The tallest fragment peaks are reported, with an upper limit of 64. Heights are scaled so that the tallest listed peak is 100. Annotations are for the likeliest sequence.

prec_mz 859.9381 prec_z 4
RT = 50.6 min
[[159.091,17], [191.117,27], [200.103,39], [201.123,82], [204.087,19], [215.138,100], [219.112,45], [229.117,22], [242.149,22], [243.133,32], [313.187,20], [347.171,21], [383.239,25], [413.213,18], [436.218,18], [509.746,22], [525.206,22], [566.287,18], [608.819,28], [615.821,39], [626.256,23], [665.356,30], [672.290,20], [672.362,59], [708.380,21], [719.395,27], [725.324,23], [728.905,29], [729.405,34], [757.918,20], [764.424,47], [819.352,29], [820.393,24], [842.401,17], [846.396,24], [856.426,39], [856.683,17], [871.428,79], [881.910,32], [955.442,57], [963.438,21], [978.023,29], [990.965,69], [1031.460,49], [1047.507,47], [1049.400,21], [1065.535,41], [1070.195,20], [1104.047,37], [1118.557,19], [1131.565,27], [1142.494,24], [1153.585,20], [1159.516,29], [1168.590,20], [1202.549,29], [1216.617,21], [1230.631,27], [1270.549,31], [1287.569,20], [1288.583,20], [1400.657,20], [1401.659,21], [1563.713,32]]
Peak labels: no assignments
Call: unidentified

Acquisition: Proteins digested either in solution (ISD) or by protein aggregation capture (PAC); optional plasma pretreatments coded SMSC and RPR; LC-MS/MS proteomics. Recorded for this sample: material: plasma. For digestion, trypsin was used. Dissociation method: HCD.